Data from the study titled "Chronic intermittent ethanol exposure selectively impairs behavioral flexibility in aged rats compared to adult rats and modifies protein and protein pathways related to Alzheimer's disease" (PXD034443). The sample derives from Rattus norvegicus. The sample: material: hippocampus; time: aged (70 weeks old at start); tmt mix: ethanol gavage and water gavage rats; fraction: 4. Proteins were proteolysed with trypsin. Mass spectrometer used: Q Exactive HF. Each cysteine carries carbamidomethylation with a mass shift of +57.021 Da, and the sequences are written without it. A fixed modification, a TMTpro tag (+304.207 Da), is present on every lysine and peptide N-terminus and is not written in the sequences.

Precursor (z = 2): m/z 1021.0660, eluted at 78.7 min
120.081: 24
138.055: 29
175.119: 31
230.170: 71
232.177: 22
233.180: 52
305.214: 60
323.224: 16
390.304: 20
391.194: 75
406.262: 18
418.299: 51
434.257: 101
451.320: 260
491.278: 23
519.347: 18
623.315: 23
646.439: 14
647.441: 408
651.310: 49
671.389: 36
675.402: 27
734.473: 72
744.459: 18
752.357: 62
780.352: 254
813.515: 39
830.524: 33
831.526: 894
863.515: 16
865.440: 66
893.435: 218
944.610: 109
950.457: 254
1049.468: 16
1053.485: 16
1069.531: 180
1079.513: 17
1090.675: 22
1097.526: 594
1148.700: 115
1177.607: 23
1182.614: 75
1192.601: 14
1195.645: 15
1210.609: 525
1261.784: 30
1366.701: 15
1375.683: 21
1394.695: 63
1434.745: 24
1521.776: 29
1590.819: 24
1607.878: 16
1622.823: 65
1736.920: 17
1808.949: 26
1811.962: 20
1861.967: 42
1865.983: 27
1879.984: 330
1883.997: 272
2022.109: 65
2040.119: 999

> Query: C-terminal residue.
K = lysine.

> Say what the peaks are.
120.08  F immonium
305.21  intact tag
406.26  a1
434.26  b1
451.32  y1
491.28  b2
623.32  a3
647.44  y3
651.31  b3
734.47  y4
752.36  a4
780.35  b4
813.52  y5-H2O
831.53  y5
865.44  a5
893.44  b5
944.61  y6
950.46  b6
1069.53  a7
1079.51  b7-H2O
1097.53  b7
1148.70  y8
1182.61  a8
1192.60  b8-H2O
1210.61  b8
1261.78  y9
1366.70  a10
1394.70  b10
1590.82  b12
1607.88  y12

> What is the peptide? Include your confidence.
{"EGCEIGFIPSPVK": "secure"}

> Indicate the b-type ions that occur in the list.
b1, b2, b3, b4, b5, b6, b7, b8, b10 and b12.

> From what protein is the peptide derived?
Voltage-dependent L-type calcium channel subunit beta-2 (Cacnb2, Q8VGC3), residues 162 to 174.